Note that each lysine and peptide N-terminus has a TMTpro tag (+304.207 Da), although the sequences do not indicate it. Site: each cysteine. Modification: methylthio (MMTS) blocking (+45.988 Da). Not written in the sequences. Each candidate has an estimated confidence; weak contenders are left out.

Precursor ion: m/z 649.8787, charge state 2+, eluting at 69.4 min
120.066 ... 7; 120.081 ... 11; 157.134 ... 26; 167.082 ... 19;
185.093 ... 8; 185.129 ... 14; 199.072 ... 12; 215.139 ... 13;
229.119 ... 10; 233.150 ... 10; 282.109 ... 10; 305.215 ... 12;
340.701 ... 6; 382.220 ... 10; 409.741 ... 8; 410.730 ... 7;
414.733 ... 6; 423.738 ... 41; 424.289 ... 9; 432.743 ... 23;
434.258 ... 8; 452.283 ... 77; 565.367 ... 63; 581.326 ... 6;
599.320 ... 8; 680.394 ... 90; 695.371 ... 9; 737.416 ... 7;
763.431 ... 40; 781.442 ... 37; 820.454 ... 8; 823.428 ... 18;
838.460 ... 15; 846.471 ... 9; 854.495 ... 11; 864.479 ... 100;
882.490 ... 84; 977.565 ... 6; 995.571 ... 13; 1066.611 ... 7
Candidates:
- FIDTTLAIT: 0.99
Modifications: only the fixed ones
Chemical formula: C54[13C]7H100N10[15N]2O18
Monoisotopic mass: 1297.7454 Da
Error: -2.0 ppm
Explained intensity: 73%
Bonds covered: 8 of 8
Protein match: Mitochondrial import inner membrane translocase subunit Tim8 B (TIMM8B, Q9Y5J9)
Residues: 63-71
Species: Homo sapiens
Observed mass: 1297.743 Da
Peak annotations: 120.066 y1 | 233.150 y2 | 452.283 b1 | 565.367 b2 | 680.394 b3 | 781.442 b4 | 882.490 b5 | 995.571 b6 | 1066.611 b7 | 215.139 y2-H2O | 763.431 b4-H2O | 864.479 b5-H2O | 977.565 b6-H2O | 424.289 a1 | 854.495 a5 | 157.134 internal-LA-CO | 185.129 internal-LA | 229.119 internal-ID | 120.081 immonium F | 305.215 cleaved tag

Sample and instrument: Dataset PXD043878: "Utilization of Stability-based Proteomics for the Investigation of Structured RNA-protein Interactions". Sample source (organism): Homo sapiens. Recorded for this sample: strain: LNCaP; material: nuclear lysate. Digestion protease: trypsin. Note that the data were acquired on Orbitrap Exploris 480 with HCD fragmentation.